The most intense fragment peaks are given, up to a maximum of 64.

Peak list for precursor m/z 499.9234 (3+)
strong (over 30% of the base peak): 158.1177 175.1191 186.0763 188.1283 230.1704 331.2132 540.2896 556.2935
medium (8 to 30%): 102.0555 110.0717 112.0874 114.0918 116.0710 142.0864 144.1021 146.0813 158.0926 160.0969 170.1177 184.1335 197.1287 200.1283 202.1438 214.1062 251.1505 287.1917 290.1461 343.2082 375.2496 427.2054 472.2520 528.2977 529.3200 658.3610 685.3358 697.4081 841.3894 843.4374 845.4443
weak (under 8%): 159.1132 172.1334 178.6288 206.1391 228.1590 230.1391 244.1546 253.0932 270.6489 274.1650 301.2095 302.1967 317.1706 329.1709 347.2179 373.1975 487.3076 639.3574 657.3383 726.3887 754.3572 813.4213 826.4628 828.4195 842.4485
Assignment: [+229.1629]-GPN[+0.9840]GESSVIHDR
Chance of being right: 0.90
Modifications: a TMT 6/10/11-plex tag on the N-terminus and deamidation on N3 | Formula: C59[13C]4H101N18[15N]O23 | Calculated monoisotopic mass: 1496.7422 Da | Precursor error: +4.1 ppm | Share of listed intensity explained: 42% | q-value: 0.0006 | Protein match: Periplakin (Ppl, Q9R269) | Protein positions: 1701-1712 | Species: Mus musculus | Measured neutral mass: 1496.748 Da
Peaks accounted for: 175.1191 y1, 230.1704 whole tag, 540.2896 y4, 556.2935 b4, 427.2054 y3, 102.0555 imm E, 287.1917 b1, 110.0717 imm H, 214.1062 y3^2+, 685.3358 b5, 158.0926 y1-NH3, 290.1461 y2, 841.3894 b7-H2O, 528.2977 a4, 112.0874 imm R-NH3, 270.6489 y4^2+, 639.3574 y5, 657.3383 a5, 754.3572 b6-H2O, 726.3887 y6, 813.4213 y7

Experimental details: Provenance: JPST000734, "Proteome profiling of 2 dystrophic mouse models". The sample is from Mus musculus. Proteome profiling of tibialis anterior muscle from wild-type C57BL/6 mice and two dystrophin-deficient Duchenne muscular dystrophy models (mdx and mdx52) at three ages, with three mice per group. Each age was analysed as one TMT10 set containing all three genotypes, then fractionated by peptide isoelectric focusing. The protease here was trypsin. Spectra from Q Exactive, fragmentation method HCD.